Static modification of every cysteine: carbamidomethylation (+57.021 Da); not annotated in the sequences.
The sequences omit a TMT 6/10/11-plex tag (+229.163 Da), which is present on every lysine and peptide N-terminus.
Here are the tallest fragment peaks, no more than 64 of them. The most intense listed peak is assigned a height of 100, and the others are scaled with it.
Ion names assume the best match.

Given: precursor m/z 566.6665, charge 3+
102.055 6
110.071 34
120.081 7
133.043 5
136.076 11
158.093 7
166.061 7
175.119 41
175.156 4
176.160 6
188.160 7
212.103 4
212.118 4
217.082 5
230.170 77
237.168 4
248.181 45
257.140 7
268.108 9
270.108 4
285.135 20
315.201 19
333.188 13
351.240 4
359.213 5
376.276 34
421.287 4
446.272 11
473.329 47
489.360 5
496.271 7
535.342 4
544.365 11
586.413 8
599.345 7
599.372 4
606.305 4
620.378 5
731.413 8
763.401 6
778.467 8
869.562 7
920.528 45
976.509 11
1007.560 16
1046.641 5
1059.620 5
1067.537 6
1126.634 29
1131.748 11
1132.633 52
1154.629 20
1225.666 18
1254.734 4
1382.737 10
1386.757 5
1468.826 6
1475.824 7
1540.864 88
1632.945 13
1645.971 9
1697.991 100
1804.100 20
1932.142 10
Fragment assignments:
y1+ 376.28
y2+ 473.33
y2++ 237.17
y3+ 544.37
y5+ 778.47
b4+ 920.53
b5+ 1007.56
b6+ 1154.63
b7+ 1225.67
a6+ 1126.63
precursor+ 1697.99
imm. F 120.08
tag ion 230.17
Candidates, best first:
  MKSDSFAPK, secure
PTMs: only the fixed ones | Calculated mass: 1696.9791 Da | Precursor error: -0.8 ppm | Share of listed intensity explained: 40% | Source protein: Thyroid hormone receptor-associated protein 3 (THRAP3, Q9Y2W1) | Taxon: Homo sapiens | Observed mass: 1696.978 Da | Order not shown by the fragments: M1-D4

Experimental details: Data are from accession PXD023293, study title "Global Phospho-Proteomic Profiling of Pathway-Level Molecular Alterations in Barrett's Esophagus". The sample under study is from Homo sapiens. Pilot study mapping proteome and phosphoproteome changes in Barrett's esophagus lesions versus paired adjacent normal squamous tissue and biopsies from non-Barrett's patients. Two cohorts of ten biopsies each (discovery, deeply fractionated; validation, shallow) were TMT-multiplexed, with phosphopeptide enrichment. Sample details: material: esophageal biopsy; multiplexed: Barrett's esophagus, paired adjacent normal and non-Barrett's control biopsies. Proteins were cut into peptides with trypsin. Acquired on Q Exactive HF-X. Fragment peaks have been charge-reduced to 1+ wherever their charge could be determined.